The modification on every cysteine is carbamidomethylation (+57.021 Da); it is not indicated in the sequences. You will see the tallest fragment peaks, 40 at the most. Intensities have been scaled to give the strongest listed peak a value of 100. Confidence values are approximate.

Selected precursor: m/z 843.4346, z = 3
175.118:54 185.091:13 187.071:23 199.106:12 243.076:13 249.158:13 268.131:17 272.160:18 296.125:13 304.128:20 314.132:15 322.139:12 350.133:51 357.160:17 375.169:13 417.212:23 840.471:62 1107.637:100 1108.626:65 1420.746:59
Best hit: EGYICTIGITPSEPAVGFGYIKR (strong)
Mods: only the fixed ones | Theoretical neutral mass: 2527.2781 Da | Precursor mass error: +1.5 ppm | Bonds covered: 6 of 22 | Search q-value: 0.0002 | Precursor neutral mass: 2527.282 Da | Residues whose order the peaks leave open: E1-G2, I4-T10, P11-E13, P14-V16, G17-K22
Peak labels: y10 (1107.637), y7 (840.471), y13 (1420.746), y1 (175.118), b3 (350.133), b2 (187.071), int TIG (272.160), int ICT-H2O (357.160), int PSE (314.132), int ICT (375.169), int PS (185.091), int PSE-H2O (296.125), a3 (322.139), int TP (199.106)

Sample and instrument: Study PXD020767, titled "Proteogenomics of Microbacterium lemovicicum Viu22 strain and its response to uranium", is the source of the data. The sample was taken from Microbacterium sp. LEw-1055. Experimental condition: strain: Viu22. Proteolytic enzyme: trypsin. Mass spectrometer used: Q Exactive HF.